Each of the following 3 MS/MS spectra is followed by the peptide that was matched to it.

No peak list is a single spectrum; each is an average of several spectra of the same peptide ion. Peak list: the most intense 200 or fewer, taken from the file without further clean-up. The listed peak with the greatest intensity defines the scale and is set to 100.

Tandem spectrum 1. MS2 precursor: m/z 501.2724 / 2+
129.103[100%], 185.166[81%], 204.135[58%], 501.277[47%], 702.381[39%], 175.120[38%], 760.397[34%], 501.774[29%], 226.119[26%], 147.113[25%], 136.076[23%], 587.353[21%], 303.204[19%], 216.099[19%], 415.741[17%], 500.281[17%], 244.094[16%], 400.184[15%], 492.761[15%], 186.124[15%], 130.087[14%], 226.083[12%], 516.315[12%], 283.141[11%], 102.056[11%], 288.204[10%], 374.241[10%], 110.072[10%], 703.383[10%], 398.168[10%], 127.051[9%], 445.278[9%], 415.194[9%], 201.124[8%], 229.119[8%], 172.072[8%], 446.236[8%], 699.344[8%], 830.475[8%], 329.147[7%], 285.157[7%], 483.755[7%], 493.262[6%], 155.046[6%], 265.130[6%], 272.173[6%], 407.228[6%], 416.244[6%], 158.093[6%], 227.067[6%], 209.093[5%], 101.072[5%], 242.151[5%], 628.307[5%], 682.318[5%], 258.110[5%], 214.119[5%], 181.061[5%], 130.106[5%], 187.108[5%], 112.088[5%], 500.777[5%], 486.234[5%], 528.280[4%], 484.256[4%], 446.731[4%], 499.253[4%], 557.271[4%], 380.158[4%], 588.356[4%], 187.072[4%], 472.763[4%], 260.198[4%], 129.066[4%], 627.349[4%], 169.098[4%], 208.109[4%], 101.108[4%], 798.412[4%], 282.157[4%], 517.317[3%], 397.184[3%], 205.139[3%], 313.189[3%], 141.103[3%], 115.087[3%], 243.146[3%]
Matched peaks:
147.113,y1
204.135,y2
303.204,y3
374.241,y4
445.278,y5
516.315,y6
587.353,y7
702.381,y8
830.475,y9
415.741,y9^2
472.763,y10^2
172.072,b2
415.194,b4
486.234,b5
557.271,b6
628.307,b7
699.344,b8
798.412,b9
129.103,y1-H2O
130.087,y1-NH3
186.124,y2-H2O
187.108,y2-NH3
407.228,y9-NH3^2
155.046,b2-NH3
282.157,b3-H2O
283.141,b3-NH3
397.184,b4-H2O
398.168,b4-NH3
682.318,b8-NH3
272.173,a3
492.761,precursor-NH3^2
501.277,precursor^2
214.119,internal-AAA
242.151,internal-AAV
258.110,internal-DAA
285.157,internal-AAAA
313.189,internal-AAAV
329.147,internal-DAAA
101.108,Imm-K
130.106,y1-H2O isotope
205.139,y2 isotope
416.244,y9^2 isotope
493.262,precursor-NH3^2 isotope
501.774,precursor^2 isotope
517.317,y6 isotope
588.356,y7 isotope
703.383,y8 isotope
Proposed sequence: GNKDAAAAVGK [high]
Elemental formula: C41H72N14O15; Protein match: Large ribosomal subunit protein uL18 (rplR, P0C018); Species: Escherichia coli

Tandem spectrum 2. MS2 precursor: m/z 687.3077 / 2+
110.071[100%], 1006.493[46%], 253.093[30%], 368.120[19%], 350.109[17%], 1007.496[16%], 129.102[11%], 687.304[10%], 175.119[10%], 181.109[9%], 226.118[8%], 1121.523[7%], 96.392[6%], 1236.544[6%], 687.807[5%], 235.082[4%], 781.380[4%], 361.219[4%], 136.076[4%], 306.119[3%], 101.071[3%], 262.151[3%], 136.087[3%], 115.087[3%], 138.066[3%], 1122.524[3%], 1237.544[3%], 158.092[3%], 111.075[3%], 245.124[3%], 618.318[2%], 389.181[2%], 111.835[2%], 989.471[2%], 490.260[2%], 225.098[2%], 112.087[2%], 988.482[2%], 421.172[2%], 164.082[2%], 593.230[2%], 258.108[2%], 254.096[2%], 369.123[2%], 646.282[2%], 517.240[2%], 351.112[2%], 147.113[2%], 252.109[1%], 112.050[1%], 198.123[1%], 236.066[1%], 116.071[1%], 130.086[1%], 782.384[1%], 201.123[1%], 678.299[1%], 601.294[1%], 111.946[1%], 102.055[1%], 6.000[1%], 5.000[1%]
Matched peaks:
175.119,y1
262.151,y2
361.219,y3
490.260,y4
618.318,y5
781.380,y6
1006.493,y8
1121.523,y9
1236.544,y10
253.093,b2
368.120,b3
593.230,b5
158.092,y1-NH3
245.124,y2-NH3
601.294,y5-NH3
988.482,y8-H2O
989.471,y8-NH3
235.082,b2-H2O
350.109,b3-H2O
225.098,a2
678.299,precursor-H2O^2
687.304,precursor^2
198.123,internal-PQ-CO
226.118,internal-PQ
258.108,internal-QE
389.181,internal-PQY
421.172,internal-YQE
517.240,internal-PQYQ
646.282,internal-PQYQE
101.071,Imm-Q
102.055,Imm-E
110.071,Imm-H
112.087,Imm-R-NH3
136.076,Imm-Y
111.075,Imm-H isotope
254.096,b2 isotope
351.112,b3-H2O isotope
369.123,b3 isotope
687.807,precursor^2 isotope
782.384,y6 isotope
1007.496,y8 isotope
1122.524,y9 isotope
1237.544,y10 isotope
Proposed sequence: HDDPQYQEVSR [high]
Elemental formula: C57H84N18O22; Protein match: Uncharacterized protein YhdN (yhdN, P36677); Species: Escherichia coli

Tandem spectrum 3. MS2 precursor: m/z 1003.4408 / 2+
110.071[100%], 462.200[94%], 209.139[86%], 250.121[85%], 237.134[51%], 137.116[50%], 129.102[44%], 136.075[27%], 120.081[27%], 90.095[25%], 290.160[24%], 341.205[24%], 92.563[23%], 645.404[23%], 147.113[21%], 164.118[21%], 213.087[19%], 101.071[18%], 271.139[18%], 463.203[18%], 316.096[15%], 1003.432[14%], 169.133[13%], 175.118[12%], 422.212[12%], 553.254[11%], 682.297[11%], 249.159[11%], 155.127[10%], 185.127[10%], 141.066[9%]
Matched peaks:
147.113,y1
250.121,y2
462.200,y4
237.134,b2
422.212,b4
553.254,b5
682.297,b6
129.102,y1-H2O
290.160,b3-H2O
209.139,a2
1003.432,precursor^2
213.087,internal-PD
316.096,internal-PDC
110.071,Imm-H
120.081,Imm-F
463.203,y4 isotope
Proposed sequence: HVANMENANSTEFVPDCK [fairly high]
Elemental formula: C83H128N24O30S2; Protein match: CTP synthase (pyrG, P0A7E5); Species: Escherichia coli

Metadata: Species of origin: Escherichia coli. Fragmented by HCD.